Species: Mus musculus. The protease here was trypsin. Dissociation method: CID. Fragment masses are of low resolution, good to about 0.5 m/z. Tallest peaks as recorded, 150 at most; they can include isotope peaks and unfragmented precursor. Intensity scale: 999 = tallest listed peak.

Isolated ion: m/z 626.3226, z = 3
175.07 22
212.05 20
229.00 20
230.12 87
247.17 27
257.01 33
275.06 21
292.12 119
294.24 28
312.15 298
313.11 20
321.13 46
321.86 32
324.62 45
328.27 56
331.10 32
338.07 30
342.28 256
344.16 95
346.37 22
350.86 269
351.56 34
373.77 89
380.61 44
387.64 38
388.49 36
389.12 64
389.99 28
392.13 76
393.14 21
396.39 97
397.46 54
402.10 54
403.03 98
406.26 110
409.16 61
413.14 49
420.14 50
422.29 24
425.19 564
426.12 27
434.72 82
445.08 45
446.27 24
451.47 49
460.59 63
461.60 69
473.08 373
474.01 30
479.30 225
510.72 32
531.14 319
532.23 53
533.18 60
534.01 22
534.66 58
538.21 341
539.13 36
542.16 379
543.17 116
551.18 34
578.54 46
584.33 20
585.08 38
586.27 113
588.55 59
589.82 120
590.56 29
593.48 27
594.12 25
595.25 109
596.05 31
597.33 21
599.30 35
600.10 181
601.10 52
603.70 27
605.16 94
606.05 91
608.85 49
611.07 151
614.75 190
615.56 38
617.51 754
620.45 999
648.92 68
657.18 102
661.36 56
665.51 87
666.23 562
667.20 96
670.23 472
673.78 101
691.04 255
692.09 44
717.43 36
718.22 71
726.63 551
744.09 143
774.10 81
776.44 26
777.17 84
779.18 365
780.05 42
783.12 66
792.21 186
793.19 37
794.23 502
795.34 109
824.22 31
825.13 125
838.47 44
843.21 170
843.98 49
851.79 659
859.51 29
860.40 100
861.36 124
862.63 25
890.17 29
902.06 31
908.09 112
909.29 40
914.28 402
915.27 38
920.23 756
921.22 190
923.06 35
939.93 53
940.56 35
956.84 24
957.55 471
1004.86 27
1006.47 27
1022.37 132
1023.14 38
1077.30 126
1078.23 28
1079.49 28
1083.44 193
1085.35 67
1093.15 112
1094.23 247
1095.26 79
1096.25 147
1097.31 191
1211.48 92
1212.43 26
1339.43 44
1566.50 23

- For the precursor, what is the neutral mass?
  1875.946 Da = 3 × (m/z − 1.00728).

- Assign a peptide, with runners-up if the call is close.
  1) (+229.16)-TAEC(+57.02)TQYQQILHR, 0.99

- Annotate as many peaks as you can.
  620.45: precursor-H2O+++, 920.23: b6, 851.79: b12++, 425.19: y3, 666.23: y5, 726.63: b10++, 794.23: y6, 670.23: b9++, 957.55: y7, 542.16: b7++, 538.21: y4, 531.14: b3, 312.15: y2, 691.04: b4, 479.30: y7++, 1083.44: b7, 921.22: b6 isotope, 792.21: b5, 795.34: y6 isotope, 673.78: y10++, 667.20: y5 isotope, 1211.48: b8, 1085.35: y8, 402.10: b2, 532.23: b3 isotope, 1339.43: b9, 692.09: b4 isotope, 793.19: b5 isotope, 539.13: y4 isotope, 331.10: b1, 426.12: y3 isotope, 1212.43: b8 isotope, 175.07: y1

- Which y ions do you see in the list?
  y1, y2, y3, y4, y5, y6, y7, y8 and y10.